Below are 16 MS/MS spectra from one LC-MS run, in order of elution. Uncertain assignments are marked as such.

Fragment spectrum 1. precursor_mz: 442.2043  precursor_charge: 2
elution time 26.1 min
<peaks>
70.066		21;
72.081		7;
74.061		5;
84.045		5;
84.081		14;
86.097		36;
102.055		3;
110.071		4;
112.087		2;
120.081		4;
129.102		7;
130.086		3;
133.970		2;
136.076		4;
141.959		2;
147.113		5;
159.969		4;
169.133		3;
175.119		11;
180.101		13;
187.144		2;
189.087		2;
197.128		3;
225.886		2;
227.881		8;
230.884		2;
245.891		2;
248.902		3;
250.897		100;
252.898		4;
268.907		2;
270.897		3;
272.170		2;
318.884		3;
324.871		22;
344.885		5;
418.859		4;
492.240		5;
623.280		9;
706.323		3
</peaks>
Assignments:
- y1, 175.119
- y4, 492.240
- y5, 623.280
- y6-64, 706.323
- b2-64, 197.128
- imm(T), 74.061
- imm(E-18), 84.045
- imm(L/I), 86.097
- imm(E), 102.055
- imm(R-17), 112.087
Top candidate: LM(+15.99)MSTER, 80%; alternatively LMM(+15.99)STER, 10%
The peaks do not settle the modification site.

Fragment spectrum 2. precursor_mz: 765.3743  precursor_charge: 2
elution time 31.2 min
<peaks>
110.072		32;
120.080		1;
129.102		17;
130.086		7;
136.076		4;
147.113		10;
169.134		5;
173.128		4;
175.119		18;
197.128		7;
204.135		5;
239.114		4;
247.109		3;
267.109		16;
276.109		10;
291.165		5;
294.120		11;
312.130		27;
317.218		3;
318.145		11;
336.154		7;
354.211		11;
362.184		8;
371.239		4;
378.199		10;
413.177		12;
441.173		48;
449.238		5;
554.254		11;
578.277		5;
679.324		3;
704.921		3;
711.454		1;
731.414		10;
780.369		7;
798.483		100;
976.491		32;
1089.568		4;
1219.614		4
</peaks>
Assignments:
- y1, 147.113
- y2, 204.135
- y3, 291.165
- y4, 378.199
- y6, 578.277
- y7, 679.324
- y8, 780.369
- y10, 976.491
- y11, 1089.568
- b3, 312.130
- b4, 441.173
- b5, 554.254
- y1-18, 129.102
- y1-17, 130.086
- b3-18, 294.120
- a4, 413.177
- int(PV-28), 169.134
- int(PV), 197.128
- int(HE-28), 239.114
- int(HE), 267.109
- imm(H), 110.072
Top candidate: SSHELPVTTAESSGK, 99%
Stretches of unproven order: S1-H3, P6-V7, A10-E11

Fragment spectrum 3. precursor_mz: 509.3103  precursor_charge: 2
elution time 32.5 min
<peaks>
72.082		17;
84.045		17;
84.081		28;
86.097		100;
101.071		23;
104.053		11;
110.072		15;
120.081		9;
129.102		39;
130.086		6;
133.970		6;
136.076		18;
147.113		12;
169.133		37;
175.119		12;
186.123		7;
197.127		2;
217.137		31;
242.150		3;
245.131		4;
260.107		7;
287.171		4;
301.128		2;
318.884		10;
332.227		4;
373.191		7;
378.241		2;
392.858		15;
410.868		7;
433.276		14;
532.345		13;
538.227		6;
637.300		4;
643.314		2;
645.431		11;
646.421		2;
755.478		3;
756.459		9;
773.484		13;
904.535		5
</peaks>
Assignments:
- y1, 147.113
- y3, 332.227
- y4, 433.276
- y5, 532.345
- y6, 645.431
- y7, 773.484
- y8, 904.535
- b2, 245.131
- b3, 373.191
- y1-18, 129.102
- y1-17, 130.086
- y7-18, 755.478
- y7-17, 756.459
- y7-18^2, 378.241
- a2, 217.137
- int(GK), 186.123
- int(QI), 242.150
- int(MQ), 260.107
- int(TGK), 287.171
- imm(V), 72.082
- imm(Q-17), 84.045
- imm(K-17), 84.081
- imm(L/I), 86.097
- imm(Q), 101.071
- imm(M), 104.053
Top candidate: IMQIVTGKK, 99%
Stretches of unproven order: G7-K8

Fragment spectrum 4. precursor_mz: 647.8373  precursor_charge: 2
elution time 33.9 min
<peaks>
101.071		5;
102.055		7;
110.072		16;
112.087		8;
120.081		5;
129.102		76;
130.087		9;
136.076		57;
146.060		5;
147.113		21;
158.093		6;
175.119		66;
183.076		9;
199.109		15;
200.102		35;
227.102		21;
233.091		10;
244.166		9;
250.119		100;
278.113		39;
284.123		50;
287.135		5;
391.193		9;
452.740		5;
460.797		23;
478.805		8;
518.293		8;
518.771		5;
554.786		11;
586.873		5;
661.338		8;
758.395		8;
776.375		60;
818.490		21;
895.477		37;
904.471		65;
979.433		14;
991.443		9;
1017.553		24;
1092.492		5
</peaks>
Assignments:
- y1, 175.119
- y4, 518.293
- y6, 776.375
- y7, 904.471
- y7^2, 452.740
- y8, 1017.553
- b2, 278.113
- b3, 391.193
- y1-17, 158.093
- y2-17, 287.135
- a2, 250.119
- imm(E), 102.055
- imm(R-17), 112.087
- imm(Y), 136.076
Top candidate: NYIKEETIER, 99%
Stretches of unproven order: N1-Y2, T7-E9

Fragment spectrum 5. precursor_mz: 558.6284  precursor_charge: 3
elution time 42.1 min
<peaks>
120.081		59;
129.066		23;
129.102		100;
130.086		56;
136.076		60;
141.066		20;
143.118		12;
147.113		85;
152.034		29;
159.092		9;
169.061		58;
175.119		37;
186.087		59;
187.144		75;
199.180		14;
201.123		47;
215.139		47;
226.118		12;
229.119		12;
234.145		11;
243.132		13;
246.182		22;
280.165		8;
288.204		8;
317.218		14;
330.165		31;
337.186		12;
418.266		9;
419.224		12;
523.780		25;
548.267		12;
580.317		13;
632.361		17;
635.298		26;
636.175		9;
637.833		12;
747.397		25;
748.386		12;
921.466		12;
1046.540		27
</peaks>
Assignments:
- y1, 147.113
- y2, 246.182
- y3, 317.218
- y4, 418.266
- y6, 632.361
- y7, 747.397
- y10, 1046.540
- y10^2, 523.780
- y11^2, 580.317
- y12^2, 637.833
- b2, 186.087
- y1-18, 129.102
- y1-17, 130.086
- y4-17^2, 201.123
- b2-17, 169.061
- int(TI-28), 187.144
- int(TI), 215.139
- int(ID), 229.119
- int(TID), 330.165
Top candidate: GQTIDIGNKDDVTAVK, 99%
Stretches of unproven order: G1-Q2, T3-I4, G7-K9, D11-V12

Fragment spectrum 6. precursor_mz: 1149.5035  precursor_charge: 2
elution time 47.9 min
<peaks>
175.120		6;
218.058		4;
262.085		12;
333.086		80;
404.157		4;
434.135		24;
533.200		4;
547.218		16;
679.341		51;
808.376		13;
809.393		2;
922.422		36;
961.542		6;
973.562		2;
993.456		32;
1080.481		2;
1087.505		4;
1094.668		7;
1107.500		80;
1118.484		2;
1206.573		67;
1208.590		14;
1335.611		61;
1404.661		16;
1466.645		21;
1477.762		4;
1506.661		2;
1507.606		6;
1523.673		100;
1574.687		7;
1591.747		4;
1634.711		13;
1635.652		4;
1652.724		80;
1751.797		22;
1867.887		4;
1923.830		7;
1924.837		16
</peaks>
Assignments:
- y1, 175.120
- y7, 679.341
- y8, 808.376
- y9, 922.422
- y10, 993.456
- y11, 1107.500
- y12, 1206.573
- y13, 1335.611
- y14, 1466.645
- y15, 1523.673
- y16, 1652.724
- y17, 1751.797
- y19, 1923.830
- b5, 547.218
- y15-17, 1506.661
- y16-18, 1634.711
- int(C(+57.02)G), 218.058
- int(TC(+57.02)), 262.085
- int(C(+57.02)GD), 333.086
- int(TC(+57.02)GD), 434.135
Top candidate: LTC(+57.02)GDVEGMEVNANEGGSTTTR, 99%
Stretches of unproven order: L1-C3, G4-D5, G16-T21

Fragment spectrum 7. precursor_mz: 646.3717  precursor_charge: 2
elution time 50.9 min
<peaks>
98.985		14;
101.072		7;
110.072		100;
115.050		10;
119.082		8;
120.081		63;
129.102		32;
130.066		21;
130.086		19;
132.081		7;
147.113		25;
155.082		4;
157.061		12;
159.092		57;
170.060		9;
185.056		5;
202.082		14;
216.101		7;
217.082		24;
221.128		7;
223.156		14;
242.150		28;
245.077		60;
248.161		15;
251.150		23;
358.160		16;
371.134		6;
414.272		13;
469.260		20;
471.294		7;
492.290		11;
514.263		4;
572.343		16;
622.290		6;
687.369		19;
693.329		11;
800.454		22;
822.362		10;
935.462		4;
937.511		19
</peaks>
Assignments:
- y1, 147.113
- y4, 414.272
- y5, 471.294
- y6, 572.343
- y7, 687.369
- y8, 800.454
- y9, 937.511
- y9^2, 469.260
- b3, 242.150
- b5, 492.290
- y1-18, 129.102
- y1-17, 130.086
- a2, 101.072
- imm(H), 110.072
Top candidate: GAILHIDTGPGLK, 99%
Stretches of unproven order: G1-I3, P10-L12

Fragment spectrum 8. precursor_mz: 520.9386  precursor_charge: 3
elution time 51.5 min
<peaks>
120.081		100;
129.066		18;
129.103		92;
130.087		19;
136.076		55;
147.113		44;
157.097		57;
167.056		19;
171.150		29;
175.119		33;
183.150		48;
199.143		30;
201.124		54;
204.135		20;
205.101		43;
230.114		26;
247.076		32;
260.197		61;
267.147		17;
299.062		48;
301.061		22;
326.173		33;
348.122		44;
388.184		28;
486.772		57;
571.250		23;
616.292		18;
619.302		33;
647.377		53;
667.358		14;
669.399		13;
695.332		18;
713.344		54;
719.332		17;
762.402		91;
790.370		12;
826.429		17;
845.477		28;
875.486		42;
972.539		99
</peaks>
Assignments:
- y1, 147.113
- y2, 260.197
- y6, 647.377
- y7, 762.402
- y8, 875.486
- y9, 972.539
- y9^2, 486.772
- b2, 129.066
- b3, 230.114
- y1-18, 129.103
- y1-17, 130.087
- int(DIP), 326.173
- int(TMD), 348.122
- int(DSGK), 388.184
Top candidate: GATMDIPLDSGKDLK, 99%
Stretches of unproven order: G1-A2, M4-I6, S10-D13

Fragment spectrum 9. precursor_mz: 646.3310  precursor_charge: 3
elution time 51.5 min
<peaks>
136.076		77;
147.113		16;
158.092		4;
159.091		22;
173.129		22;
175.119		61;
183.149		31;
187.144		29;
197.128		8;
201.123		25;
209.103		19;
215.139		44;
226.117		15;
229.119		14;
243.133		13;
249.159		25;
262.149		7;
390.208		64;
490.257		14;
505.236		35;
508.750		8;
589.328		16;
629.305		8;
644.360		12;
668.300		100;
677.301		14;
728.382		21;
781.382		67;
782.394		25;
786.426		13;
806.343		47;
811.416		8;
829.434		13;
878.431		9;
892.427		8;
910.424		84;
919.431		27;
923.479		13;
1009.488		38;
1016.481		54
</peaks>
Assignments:
- y1, 175.119
- y2, 262.149
- y3, 390.208
- y4, 505.236
- y5, 668.300
- y6, 781.382
- y7, 910.424
- y8, 1009.488
- b2, 209.103
- b5, 629.305
- b6, 728.382
- y1-17, 158.092
- y7-18, 892.427
- b7-18, 811.416
- int(VT-28), 173.129
- int(VT), 201.123
- int(EI-28), 215.139
- int(EV), 229.119
- int(EI), 243.133
- imm(Y), 136.076
Top candidate: AHKYEVTVVEIYDQSR, 99%
Stretches of unproven order: A1-H2, K3-E5, T7-V8

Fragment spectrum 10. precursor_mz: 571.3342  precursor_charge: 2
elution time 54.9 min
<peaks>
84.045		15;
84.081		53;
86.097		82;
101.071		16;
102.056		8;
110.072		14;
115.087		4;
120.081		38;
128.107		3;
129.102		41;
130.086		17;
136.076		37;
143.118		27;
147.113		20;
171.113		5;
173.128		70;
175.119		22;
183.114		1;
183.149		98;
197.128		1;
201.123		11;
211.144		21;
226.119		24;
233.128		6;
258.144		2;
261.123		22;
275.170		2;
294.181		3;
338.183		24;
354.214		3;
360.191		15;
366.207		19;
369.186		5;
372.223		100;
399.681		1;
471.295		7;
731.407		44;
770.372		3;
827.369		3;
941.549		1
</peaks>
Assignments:
- y1, 147.113
- y2, 275.170
- y3, 372.223
- y4, 471.295
- y6, 731.407
- y6^2, 366.207
- y8, 941.549
- b2, 201.123
- y1-18, 129.102
- y1-17, 130.086
- y2-17, 258.144
- y3-18, 354.214
- b2-18, 183.114
- a2, 173.128
- int(PI-28), 183.149
- int(VP), 197.128
- int(PI), 211.144
- int(PQ), 226.119
- int(PY-28), 233.128
- int(PY), 261.123
- int(PYV), 360.191
- imm(Q-17), 84.045
- imm(K-17), 84.081
- imm(L/I), 86.097
- imm(Q), 101.071
- imm(Y), 136.076
Top candidate: TVPIPYVPQK, 99%
Stretches of unproven order: T1-V2, P3-I4, P5-Y6

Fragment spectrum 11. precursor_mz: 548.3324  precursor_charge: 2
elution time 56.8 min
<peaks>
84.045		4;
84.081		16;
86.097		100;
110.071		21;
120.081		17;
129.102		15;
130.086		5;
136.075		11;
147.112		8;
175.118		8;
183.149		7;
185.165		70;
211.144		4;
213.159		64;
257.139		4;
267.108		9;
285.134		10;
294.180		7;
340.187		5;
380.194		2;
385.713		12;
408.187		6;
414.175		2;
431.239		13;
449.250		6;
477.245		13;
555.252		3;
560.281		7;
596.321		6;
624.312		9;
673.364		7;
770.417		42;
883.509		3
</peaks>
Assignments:
- y1, 147.112
- y2, 294.180
- y3, 431.239
- y4, 560.281
- y5, 673.364
- y6, 770.417
- y6^2, 385.713
- y7, 883.509
- b2, 213.159
- y1-18, 129.102
- y1-17, 130.086
- a2, 185.165
- int(IP-28), 183.149
- int(IP), 211.144
- int(HF-28), 257.139
- int(EH), 267.108
- int(HF), 285.134
- int(PLE), 340.187
- int(LEH), 380.194
- int(EHF), 414.175
- int(PLEH), 477.245
- int(PLEHF), 624.312
- imm(E-18), 84.045
- imm(K-17), 84.081
- imm(L/I), 86.097
- imm(H), 110.071
- imm(F), 120.081
Top candidate: VLIPLEHFK, 99%
Stretches of unproven order: V1-L2

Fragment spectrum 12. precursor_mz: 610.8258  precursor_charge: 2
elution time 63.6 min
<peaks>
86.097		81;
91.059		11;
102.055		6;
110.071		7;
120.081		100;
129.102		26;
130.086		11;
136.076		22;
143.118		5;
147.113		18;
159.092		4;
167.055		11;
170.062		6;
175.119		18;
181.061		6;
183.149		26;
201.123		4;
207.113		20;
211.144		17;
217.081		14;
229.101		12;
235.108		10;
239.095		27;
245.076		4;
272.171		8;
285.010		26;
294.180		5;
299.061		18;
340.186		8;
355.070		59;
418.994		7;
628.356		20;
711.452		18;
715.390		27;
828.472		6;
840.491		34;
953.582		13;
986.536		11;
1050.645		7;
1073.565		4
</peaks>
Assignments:
- y1, 175.119
- y5, 628.356
- y6, 715.390
- y7, 828.472
- y9, 986.536
- y10, 1073.565
- b2, 235.108
- a2, 207.113
- int(PL-28), 183.149
- int(IS), 201.123
- int(PL), 211.144
- imm(L/I), 86.097
- imm(F), 120.081
- imm(W), 159.092
Top candidate: FSGTISPLWGR, 99%
Stretches of unproven order: G3-T4, P7-G10

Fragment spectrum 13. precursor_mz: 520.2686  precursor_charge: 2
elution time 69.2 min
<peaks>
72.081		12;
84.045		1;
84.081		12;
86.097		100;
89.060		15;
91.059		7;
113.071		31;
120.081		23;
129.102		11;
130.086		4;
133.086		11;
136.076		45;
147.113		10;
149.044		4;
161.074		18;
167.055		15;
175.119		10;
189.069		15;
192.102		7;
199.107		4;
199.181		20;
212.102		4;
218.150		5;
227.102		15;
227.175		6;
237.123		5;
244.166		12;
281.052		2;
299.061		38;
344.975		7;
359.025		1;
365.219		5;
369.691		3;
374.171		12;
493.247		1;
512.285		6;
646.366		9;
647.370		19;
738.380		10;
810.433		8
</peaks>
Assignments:
- y1, 147.113
- y2, 218.150
- y3, 365.219
- y4, 512.285
- y6, 738.380
- y6^2, 369.691
- b2, 189.069
- y1-18, 129.102
- y1-17, 130.086
- a2, 161.074
- int(PEF), 374.171
- imm(E-18), 84.045
- imm(K-17), 84.081
- imm(L/I), 86.097
- imm(F), 120.081
Top candidate: GMLPEFFAK, 99%
Stretches of unproven order: G1-M2, P4-E5

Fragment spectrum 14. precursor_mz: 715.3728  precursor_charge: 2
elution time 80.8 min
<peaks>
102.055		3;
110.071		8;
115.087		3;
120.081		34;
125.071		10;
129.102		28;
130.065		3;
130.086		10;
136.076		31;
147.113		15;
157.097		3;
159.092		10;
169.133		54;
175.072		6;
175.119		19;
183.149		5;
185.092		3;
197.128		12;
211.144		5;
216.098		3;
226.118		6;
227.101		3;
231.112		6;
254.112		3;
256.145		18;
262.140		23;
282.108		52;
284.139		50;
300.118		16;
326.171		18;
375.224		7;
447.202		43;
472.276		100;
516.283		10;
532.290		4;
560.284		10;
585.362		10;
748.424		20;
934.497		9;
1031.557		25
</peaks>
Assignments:
- y1, 147.113
- y2, 262.140
- y3, 375.224
- y4, 472.276
- y5, 585.362
- y6, 748.424
- y7, 934.497
- y8, 1031.557
- y8^2, 516.283
- b3, 300.118
- y1-18, 129.102
- y1-17, 130.086
- b3-18, 282.108
- a2, 175.072
- int(SP-28), 157.097
- int(PV-28), 169.133
- int(LP-28), 183.149
- int(SP), 185.092
- int(PV), 197.128
- int(LP), 211.144
- int(PW-28), 256.145
- int(PW), 284.139
- int(PLD), 326.171
- int(PWY), 447.202
- int(PWYL), 560.284
- imm(Y), 136.076
- imm(W), 159.092
Top candidate: DSPVPWYLPLDK, 99%
Stretches of unproven order: D1-P3

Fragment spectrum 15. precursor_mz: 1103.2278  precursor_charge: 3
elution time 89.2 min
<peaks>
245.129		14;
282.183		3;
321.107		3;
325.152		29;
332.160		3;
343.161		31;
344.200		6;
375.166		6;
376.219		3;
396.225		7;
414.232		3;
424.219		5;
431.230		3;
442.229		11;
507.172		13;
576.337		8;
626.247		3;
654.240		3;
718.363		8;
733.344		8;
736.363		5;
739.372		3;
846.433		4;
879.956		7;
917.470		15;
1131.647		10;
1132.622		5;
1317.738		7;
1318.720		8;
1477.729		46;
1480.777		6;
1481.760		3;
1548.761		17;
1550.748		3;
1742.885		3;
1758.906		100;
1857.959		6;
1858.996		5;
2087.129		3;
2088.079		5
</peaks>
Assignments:
- y6, 733.344
- y7, 846.433
- y8, 917.470
- y13, 1477.729
- y13^2, 739.372
- y14, 1548.761
- y16, 1758.906
- y16^2, 879.956
- y17, 1857.959
- b3, 343.161
- b4, 442.229
- b3-18, 325.152
- b4-18, 424.219
- b16-17, 1742.885
- a4, 414.232
- int(PF), 245.129
- int(PIA), 282.183
- int(SPF), 332.160
- int(PFV), 344.200
- int(PYN), 375.166
- int(SPFV), 431.230
Top candidate: EVNVWSPFVYGTAVPIAPYNSVALGEEKDR, 90%
Stretches of unproven order: E1-N3, W5-A13, P15-I16, P18-V22, G25-R30

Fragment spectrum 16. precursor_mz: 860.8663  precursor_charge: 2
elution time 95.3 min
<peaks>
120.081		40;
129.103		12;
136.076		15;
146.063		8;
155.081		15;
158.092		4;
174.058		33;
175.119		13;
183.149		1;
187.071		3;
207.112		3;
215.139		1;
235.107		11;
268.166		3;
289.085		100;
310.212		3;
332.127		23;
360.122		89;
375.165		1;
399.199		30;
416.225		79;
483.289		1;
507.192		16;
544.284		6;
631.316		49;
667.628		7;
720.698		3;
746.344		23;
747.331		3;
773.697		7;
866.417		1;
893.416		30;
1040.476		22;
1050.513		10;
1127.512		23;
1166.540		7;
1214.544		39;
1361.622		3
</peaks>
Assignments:
- y1, 175.119
- y4, 416.225
- y5, 544.284
- y6, 631.316
- y7, 746.344
- y8, 893.416
- y9, 1040.476
- y10, 1127.512
- y11, 1214.544
- y12, 1361.622
- b1, 174.058
- b2, 289.085
- b3, 360.122
- b4, 507.192
- y1-17, 158.092
- y4-17, 399.199
- a1, 146.063
- a3, 332.127
- int(PG), 155.081
- int(DA), 187.071
- int(FS-28), 207.112
- int(FS), 235.107
- imm(F), 120.081
Top candidate: (+42.01)-MDAFSSFFDSQPGSR, 99%
Stretches of unproven order: P12-S14

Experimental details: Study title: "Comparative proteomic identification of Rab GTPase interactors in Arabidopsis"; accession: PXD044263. Derived from Arabidopsis thaliana. Sample conditions: strain: Col-0; material: roots; treatment: naphthyl acetic acid; dose: 5 µM; time: 3 days after treatment (17 days growth); medium: 0.3x Murashige and Skoog, 1% sucrose, liquid; extract: anti-GFP co-immunoprecipitation of crosslinked microsomes. Digestion: trypsin. Mass spectrometer: Q Exactive.